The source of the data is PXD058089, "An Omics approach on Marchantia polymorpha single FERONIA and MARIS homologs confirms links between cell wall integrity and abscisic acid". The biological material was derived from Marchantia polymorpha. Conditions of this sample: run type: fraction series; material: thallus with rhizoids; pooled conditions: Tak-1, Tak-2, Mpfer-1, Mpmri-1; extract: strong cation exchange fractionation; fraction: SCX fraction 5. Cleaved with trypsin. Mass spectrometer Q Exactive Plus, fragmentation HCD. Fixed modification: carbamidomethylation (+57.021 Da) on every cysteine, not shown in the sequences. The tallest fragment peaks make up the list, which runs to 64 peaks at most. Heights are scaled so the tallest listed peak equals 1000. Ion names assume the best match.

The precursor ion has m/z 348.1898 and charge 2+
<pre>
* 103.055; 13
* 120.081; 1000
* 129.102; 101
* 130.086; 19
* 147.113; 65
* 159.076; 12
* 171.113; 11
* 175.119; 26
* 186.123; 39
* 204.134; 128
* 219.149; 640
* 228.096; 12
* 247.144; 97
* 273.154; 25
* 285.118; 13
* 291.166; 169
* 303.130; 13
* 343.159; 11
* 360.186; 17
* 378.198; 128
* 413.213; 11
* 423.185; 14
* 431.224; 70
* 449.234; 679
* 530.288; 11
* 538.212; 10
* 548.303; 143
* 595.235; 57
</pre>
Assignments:
  147.113 y1
  204.134 y2
  291.166 y3
  378.198 y4
  449.234 y5
  548.303 y6
  247.144 b2
  129.102 y1-18
  130.086 y1-17
  186.123 y2-18
  273.154 y3-18
  360.186 y4-18
  431.224 y5-18
  530.288 y6-18
  219.149 a2
  159.076 int(AS)
  171.113 int(VA)
  303.130 int(ASSG)
  120.081 immonium F
First choice: FVASSGK
How sure: very high, 99%
Modifications: none
Precursor mass error: +0.1 ppm
Intensity explained: 95%
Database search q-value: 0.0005
Source protein: glutathione transferase (AXG93_3633s1010, A0A176W4U1)
Protein positions: 121-127
Taxon: Marchantia polymorpha
Observed mass: 694.365 Da